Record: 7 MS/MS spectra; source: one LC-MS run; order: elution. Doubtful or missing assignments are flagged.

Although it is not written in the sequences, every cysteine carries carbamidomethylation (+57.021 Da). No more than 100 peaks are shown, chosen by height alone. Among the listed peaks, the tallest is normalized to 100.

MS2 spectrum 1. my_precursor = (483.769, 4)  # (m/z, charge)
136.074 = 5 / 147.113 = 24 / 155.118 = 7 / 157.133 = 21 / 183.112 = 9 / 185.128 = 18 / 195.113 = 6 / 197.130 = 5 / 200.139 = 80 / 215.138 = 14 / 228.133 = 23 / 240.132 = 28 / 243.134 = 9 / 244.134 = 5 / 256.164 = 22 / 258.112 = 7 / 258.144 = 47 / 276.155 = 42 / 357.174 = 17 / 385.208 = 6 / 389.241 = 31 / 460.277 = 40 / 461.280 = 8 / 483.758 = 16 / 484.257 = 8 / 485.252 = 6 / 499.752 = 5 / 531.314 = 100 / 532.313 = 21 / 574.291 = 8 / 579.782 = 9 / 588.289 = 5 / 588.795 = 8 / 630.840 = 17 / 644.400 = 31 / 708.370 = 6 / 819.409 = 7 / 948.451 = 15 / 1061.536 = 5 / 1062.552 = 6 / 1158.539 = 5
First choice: NLEKN(deam)STKQEILAALEK selected as M+2, 65% or NLEKNSTKQ(deam)EILAALEK selected as M+2, 15% or something unlisted, 20%
Matched peaks for the leading candidate: 147.113 (y1), 276.155 (y2), 389.241 (y3), 460.277 (y4), 531.314 (y5), 644.400 (y6), 228.133 (b2), 357.174 (b3), 258.144 (y2-H2O), 200.139 (a2), 157.133 (internal LA-CO), 185.128 (internal LA), 215.138 (internal LE-CO), 243.134 (internal LE), 256.164 (internal LAA), 385.208 (internal AALE), 461.280 (y4 iso1), 532.313 (y5 iso1)

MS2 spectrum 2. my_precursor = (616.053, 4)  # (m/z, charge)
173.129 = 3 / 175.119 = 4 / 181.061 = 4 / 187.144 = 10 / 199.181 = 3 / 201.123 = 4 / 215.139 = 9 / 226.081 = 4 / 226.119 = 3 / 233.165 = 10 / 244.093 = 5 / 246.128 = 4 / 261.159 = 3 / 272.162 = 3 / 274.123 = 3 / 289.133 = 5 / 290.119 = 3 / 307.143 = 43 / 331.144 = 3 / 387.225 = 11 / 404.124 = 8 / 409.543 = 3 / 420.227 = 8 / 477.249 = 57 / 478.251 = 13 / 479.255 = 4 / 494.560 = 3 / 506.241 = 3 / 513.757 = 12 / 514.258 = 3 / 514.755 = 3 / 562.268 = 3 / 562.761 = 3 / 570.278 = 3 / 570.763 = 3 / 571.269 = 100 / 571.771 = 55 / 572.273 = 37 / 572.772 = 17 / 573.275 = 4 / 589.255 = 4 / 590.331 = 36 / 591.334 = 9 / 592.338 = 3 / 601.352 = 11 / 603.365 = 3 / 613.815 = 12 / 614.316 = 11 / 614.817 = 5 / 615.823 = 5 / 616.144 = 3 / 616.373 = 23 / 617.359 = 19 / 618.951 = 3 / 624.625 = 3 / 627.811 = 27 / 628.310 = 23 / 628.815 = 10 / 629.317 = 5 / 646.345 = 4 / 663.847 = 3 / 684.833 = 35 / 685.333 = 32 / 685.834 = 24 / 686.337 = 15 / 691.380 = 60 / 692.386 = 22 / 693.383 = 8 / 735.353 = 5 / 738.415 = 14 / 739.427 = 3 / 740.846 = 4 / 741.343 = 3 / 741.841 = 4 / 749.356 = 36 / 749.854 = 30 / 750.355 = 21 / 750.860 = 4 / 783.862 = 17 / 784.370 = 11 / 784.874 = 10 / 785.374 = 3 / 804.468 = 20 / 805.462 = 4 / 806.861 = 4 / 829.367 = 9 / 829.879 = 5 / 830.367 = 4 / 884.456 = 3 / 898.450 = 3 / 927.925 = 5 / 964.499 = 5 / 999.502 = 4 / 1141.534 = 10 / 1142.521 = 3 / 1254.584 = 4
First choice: RLNLTHCQDIN(deam)ECLTLGLCK selected as M+2, 40% or RLN(deam)LTHCQDINECLTLGLCK selected as M+2, 30% or RLNLTHCQ(deam)DINECLTLGLCK selected as M+2, 10% or RLNLTHCQDINECLTLGLCK selected as M+3, 5%
Taxon: Homo sapiens
Matched peaks for the leading candidate: 307.143 (y2), 420.227 (y3), 477.249 (y4), 590.331 (y5), 691.380 (y6), 804.468 (y7), 964.499 (y8), 289.133 (y2-H2O), 290.119 (y2-NH3), 272.162 (internal TLG), 331.144 (internal GLC), 404.124 (internal CQD), 478.251 (y4 iso1), 479.255 (y4 iso2), 591.334 (y5 iso1), 592.338 (y5 iso2), 692.386 (y6 iso1)

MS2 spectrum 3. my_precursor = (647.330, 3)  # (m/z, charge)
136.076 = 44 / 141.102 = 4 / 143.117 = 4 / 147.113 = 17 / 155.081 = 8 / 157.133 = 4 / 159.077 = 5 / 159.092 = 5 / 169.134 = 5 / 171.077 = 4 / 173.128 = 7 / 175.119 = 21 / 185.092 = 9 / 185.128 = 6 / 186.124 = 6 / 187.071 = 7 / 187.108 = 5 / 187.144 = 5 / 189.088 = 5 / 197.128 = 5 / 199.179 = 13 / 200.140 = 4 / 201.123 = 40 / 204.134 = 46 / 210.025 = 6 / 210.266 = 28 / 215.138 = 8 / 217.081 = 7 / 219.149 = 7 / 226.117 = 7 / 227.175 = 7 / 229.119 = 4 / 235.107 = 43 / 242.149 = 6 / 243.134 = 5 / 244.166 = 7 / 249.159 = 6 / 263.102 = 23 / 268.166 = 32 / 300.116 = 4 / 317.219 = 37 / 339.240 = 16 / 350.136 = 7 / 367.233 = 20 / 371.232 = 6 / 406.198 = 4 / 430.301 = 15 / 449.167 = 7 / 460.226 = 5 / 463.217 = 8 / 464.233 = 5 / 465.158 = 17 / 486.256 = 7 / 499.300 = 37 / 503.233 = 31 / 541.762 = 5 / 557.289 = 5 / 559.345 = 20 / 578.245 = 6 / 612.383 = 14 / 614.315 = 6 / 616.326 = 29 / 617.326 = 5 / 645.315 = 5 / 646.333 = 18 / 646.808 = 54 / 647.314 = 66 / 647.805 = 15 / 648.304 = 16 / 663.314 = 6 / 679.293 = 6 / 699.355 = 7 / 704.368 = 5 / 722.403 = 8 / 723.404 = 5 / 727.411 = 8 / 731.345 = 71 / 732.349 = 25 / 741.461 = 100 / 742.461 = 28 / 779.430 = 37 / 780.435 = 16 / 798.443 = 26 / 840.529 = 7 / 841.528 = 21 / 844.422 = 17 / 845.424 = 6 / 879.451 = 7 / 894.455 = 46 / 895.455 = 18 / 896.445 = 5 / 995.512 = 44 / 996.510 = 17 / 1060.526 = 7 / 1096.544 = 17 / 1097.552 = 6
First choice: DIKEAGN(deam)ITTDGYEILGK selected as M+2, 80% or DIKEAGNITTDGYEILGK selected as M+3, 5%
Taxon: Homo sapiens
Matched peaks for the leading candidate: 147.113 (y1), 204.134 (y2), 317.219 (y3), 430.301 (y4), 559.345 (y5), 722.403 (y6), 779.430 (y7), 894.455 (y8), 995.512 (y9), 1096.544 (y10), 229.119 (b2), 486.256 (b4), 557.289 (b5), 614.315 (b6), 896.445 (b17^2+), 186.124 (y2-H2O), 187.108 (y2-NH3), 201.123 (a2), 350.136 (internal GYE), 406.198 (internal YEI), 463.217 (internal GYEI), 136.076 (immonium Y), 723.404 (y6 iso1), 780.435 (y7 iso1), 895.455 (y8 iso1), 996.510 (y9 iso1), 1097.552 (y10 iso1)

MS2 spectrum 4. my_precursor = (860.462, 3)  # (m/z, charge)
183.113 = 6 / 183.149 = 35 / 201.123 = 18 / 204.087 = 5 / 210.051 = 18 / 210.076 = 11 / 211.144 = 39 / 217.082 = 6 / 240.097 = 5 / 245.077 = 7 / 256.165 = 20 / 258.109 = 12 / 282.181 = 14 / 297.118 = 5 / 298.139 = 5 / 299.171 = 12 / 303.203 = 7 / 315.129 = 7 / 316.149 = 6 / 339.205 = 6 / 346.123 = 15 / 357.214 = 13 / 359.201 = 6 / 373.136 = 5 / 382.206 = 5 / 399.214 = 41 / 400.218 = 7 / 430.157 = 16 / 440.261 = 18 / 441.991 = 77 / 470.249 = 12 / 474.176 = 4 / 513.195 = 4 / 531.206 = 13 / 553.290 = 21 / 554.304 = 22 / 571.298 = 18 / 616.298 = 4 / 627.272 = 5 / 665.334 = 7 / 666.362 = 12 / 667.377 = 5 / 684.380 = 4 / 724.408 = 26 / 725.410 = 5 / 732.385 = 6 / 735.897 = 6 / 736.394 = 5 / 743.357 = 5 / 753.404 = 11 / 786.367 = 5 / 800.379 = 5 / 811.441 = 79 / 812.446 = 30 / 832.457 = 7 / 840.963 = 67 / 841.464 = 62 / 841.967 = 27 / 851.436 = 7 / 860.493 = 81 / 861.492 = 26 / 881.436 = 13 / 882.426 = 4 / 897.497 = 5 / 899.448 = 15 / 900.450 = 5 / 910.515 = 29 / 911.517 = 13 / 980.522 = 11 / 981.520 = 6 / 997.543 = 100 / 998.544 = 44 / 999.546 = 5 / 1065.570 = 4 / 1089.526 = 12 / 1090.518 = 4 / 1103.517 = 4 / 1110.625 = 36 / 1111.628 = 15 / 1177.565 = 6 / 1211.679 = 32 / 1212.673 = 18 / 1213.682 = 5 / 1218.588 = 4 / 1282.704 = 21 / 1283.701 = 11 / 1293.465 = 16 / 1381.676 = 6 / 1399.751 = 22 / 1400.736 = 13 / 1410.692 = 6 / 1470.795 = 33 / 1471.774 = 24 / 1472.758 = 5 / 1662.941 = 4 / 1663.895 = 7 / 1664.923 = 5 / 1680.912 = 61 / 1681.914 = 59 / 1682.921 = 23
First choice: GVVTDEQGIPIANATISVSGINHGVK selected as M+3, 80% or GVVTDEQGIPIAN(deam)ATISVSGINHGVK selected as M+2, 15%
Taxon: Homo sapiens
Matched peaks for the leading candidate: 303.203 (y3), 440.261 (y4), 554.304 (y5), 724.408 (y7), 811.441 (y8), 910.515 (y9), 997.543 (y10), 1110.625 (y11), 1211.679 (y12), 1282.704 (y13), 256.165 (b3), 357.214 (b4), 786.367 (b8), 899.448 (b9), 980.522 (y10-NH3), 339.205 (b4-H2O), 881.436 (b9-H2O), 882.426 (b9-NH3), 282.181 (internal PIA), 297.118 (internal EQG-H2O), 298.139 (internal VTD-H2O), 299.171 (internal QGI), 315.129 (internal EQG), 316.149 (internal VTD), 346.123 (internal TDE), 373.136 (internal DEQ), 400.218 (internal NATI), 430.157 (internal DEQG), 725.410 (y7 iso1), 812.446 (y8 iso1), 900.450 (b9 iso1), 911.517 (y9 iso1), 981.520 (y10-NH3 iso1), 998.544 (y10 iso1), 999.546 (y10 iso2), 1111.628 (y11 iso1), 1212.673 (y12 iso1), 1213.682 (y12 iso2), 1283.701 (y13 iso1)

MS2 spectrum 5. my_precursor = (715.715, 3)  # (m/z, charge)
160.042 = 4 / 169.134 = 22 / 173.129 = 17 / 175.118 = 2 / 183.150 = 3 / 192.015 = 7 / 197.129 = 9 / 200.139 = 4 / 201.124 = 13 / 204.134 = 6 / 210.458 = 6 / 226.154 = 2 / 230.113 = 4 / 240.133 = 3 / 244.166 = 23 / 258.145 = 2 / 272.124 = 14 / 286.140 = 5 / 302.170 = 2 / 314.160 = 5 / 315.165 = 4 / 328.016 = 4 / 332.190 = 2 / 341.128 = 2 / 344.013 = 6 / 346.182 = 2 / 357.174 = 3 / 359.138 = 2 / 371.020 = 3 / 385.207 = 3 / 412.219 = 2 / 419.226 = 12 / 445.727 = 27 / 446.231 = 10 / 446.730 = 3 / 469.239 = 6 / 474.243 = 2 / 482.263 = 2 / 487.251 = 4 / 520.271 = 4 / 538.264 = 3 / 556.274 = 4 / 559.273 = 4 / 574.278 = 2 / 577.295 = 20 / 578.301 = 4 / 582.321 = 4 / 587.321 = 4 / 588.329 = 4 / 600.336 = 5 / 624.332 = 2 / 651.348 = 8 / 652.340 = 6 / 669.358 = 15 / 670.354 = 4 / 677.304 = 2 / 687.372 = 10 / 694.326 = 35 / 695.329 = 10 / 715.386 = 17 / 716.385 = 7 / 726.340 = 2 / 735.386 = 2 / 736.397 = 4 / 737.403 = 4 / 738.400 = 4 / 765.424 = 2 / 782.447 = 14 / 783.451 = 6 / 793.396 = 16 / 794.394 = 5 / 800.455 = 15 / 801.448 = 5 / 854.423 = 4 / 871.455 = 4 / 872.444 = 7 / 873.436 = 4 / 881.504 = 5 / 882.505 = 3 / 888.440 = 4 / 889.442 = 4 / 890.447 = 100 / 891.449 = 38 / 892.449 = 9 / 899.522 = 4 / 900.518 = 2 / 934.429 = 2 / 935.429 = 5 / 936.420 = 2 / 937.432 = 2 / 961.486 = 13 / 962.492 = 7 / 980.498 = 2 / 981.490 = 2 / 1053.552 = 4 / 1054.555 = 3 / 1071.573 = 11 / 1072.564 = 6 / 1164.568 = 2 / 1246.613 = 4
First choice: SLTQGSLIVGDLAPVN(deam)GTSQGK selected as M+2, 90%
Modifications: deamidation on N16
Calculated mass: 2142.1168 Da
Intensity explained: 48%
Taxon: Homo sapiens
Matched peaks: 204.134 (y2), 332.190 (y3), 419.226 (y4), 520.271 (y5), 577.295 (y6), 888.440 (y9), 201.124 (b2), 302.170 (b3), 487.251 (b5), 574.278 (b6), 687.372 (b7), 800.455 (b8), 899.522 (b9), 1071.573 (b11), 412.219 (b4-H2O), 469.239 (b5-H2O), 556.274 (b6-H2O), 669.358 (b7-H2O), 782.447 (b8-H2O), 881.504 (b9-H2O), 1053.552 (b11-H2O), 173.129 (a2), 240.133 (internal GSL-H2O), 258.145 (internal GSL), 272.124 (internal VGD), 286.140 (internal GDL), 385.207 (internal IVGD), 578.301 (y6 iso1), 783.451 (b8-H2O iso1), 882.505 (b9-H2O iso1), 889.442 (y9 iso1), 890.447 (y9 iso2), 891.449 (y9 iso3), 900.518 (b9 iso1), 1054.555 (b11-H2O iso1)

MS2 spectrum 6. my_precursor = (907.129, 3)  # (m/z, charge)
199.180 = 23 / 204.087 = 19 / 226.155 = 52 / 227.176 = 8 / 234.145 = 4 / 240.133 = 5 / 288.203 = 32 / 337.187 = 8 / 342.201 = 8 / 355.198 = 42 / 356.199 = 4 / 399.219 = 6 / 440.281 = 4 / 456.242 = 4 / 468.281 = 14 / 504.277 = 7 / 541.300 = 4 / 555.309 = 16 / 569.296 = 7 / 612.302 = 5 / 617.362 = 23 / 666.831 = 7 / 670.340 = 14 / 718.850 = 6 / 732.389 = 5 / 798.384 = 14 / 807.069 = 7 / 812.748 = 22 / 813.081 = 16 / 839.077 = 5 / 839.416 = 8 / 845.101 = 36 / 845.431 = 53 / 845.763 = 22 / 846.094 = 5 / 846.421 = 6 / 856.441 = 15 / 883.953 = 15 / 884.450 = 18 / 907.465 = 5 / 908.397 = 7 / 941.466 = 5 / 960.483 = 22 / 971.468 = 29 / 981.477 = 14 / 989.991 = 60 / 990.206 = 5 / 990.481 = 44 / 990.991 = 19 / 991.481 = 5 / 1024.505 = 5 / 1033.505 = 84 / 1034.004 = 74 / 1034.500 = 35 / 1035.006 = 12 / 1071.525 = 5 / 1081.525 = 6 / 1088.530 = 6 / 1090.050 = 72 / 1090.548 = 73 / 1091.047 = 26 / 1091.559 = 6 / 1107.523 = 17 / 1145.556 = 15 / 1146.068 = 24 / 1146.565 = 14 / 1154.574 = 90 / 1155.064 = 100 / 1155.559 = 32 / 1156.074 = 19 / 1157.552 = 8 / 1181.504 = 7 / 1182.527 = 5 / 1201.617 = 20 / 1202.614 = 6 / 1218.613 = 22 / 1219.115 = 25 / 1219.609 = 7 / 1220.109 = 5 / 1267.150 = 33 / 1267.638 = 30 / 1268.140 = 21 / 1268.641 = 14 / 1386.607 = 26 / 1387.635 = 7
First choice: SVPKEISPDTTLLDLQNNDISELR and a sodium ion in place of a proton (+21.982 Da), position not fixed by the fragments, 90%
Taxon: Homo sapiens
Matched peaks: 288.203 (y2), 504.277 (y4), 617.362 (y5), 732.389 (y6), 960.483 (y8), 1088.530 (y9), 1201.617 (y10), 883.953 (y15^2+), 941.466 (y16^2+), 989.991 (y17^2+), 1033.505 (y18^2+), 1090.050 (y19^2+), 1154.574 (y20^2+), 1218.613 (y21^2+), 812.748 (y21^3+), 1267.150 (y22^2+), 845.101 (y22^3+), 541.300 (b5), 1071.525 (y9-NH3), 981.477 (y17-NH3^2+), 1024.505 (y18-H2O^2+), 1081.525 (y19-NH3^2+), 1145.556 (y20-H2O^2+), 1146.068 (y20-NH3^2+), 569.296 (b11-H2O^2+), 199.180 (internal LL-CO), 226.155 (internal PK), 227.176 (internal LL), 337.187 (internal PKE-H2O), 355.198 (internal PKE), 468.281 (internal PKEI), 356.199 (internal PKE iso1), 813.081 (y21^3+ iso1), 845.431 (y22^3+ iso1), 845.763 (y22^3+ iso2), 846.094 (y22^3+ iso3), 884.450 (y15^2+ iso1), 1034.004 (y18^2+ iso1), 1034.500 (y18^2+ iso2), 1035.006 (y18^2+ iso3), 1090.548 (y19^2+ iso1), 1091.047 (y19^2+ iso2), 1146.565 (y20-NH3^2+ iso1), 1202.614 (y10 iso1), 1219.115 (y21^2+ iso1), 1219.609 (y21^2+ iso2), 1220.109 (y21^2+ iso3)

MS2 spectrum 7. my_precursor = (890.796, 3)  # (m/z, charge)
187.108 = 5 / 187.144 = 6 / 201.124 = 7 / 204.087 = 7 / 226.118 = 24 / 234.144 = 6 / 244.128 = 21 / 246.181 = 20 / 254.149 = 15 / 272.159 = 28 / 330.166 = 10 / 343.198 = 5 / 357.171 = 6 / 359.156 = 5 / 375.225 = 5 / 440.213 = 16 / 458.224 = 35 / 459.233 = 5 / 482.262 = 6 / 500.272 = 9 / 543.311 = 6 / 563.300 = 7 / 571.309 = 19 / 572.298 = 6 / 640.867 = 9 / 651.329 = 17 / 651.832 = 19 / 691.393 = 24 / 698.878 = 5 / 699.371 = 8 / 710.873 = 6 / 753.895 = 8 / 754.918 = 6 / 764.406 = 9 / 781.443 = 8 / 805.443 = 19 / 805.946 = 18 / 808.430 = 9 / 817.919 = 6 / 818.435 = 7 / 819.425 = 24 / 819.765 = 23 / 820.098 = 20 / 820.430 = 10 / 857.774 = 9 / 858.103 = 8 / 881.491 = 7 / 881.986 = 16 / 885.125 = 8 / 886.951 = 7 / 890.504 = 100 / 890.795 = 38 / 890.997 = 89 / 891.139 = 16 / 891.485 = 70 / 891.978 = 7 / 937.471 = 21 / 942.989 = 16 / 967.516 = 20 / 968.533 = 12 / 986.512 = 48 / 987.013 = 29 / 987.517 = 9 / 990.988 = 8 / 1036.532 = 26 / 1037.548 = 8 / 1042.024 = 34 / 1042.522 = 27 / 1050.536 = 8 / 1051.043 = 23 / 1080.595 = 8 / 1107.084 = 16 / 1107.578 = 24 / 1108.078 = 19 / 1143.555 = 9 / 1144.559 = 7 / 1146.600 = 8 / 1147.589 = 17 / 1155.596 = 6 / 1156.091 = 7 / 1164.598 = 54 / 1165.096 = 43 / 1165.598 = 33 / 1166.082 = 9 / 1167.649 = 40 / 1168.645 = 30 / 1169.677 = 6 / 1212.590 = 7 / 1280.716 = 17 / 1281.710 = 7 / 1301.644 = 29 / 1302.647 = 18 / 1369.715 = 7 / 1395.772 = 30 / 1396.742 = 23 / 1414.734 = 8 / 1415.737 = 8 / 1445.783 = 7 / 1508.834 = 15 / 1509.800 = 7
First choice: VDKDLQSLEDILHQVENKTSEVK selected as M+3, 50% or VDKDLQSLEDILHQVEN(deam)KTSEVK selected as M+2, 30% or VDKDLQSLEDILHQ(deam)VENKTSEVK selected as M+2, 15%
Taxon: Homo sapiens
Matched peaks for the leading candidate: 246.181 (y2), 375.225 (y3), 563.300 (y5), 691.393 (y6), 805.443 (y7), 818.435 (y21^3+), 343.198 (b3), 458.224 (b4), 571.309 (b5), 699.371 (b6), 1143.555 (b10), 1369.715 (b12), 753.895 (b13^2+), 817.919 (b14^2+), 459.233 (y8-NH3^2+), 572.298 (y10-H2O^2+), 440.213 (b4-H2O), 187.108 (a2), 543.311 (a5), 1144.559 (b10 iso1)

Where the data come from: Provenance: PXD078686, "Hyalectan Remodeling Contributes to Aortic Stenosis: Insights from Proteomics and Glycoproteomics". Sample species: Homo sapiens. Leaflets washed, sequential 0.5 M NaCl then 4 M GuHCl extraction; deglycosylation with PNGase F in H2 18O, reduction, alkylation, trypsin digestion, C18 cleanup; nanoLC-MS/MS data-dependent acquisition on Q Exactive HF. Sample conditions: material: aortic valve leaflet; extract: 4 M guanidine hydrochloride extract (core matrisome), deglycosylated. Protease used: trypsin. The spectra come from Q Exactive HF, and fragmentation was by HCD.